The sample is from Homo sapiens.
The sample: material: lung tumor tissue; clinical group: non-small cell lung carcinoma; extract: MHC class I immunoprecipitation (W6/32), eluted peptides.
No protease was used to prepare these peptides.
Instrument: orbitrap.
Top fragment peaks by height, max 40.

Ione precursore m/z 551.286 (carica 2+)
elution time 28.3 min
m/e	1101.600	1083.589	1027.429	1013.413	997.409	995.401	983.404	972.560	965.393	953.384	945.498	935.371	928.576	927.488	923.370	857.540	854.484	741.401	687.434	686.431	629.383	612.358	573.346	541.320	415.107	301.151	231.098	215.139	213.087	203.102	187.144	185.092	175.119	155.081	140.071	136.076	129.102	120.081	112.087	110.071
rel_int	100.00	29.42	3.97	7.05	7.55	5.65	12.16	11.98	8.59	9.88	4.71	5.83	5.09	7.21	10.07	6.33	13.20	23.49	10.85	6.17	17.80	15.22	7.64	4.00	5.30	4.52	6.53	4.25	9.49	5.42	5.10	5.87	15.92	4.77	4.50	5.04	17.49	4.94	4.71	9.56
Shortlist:
  ETLNLQNNR: 0.90
PTMs: none; Molecular formula: C44H76N16O17; Theoretical neutral mass: 1100.5574 Da; Matched intensity: 9%; Bonds covered: 2 of 8; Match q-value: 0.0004; Protein: Podocan (PODN, Q7Z5L7); Position in protein: 123-131; Organism: Homo sapiens; Measured neutral mass: 1100.557 Da
Identified fragments:
175.119 → y1
213.087 → b2-H2O
231.098 → b2
203.102 → a2
112.087 → imm. R-NH3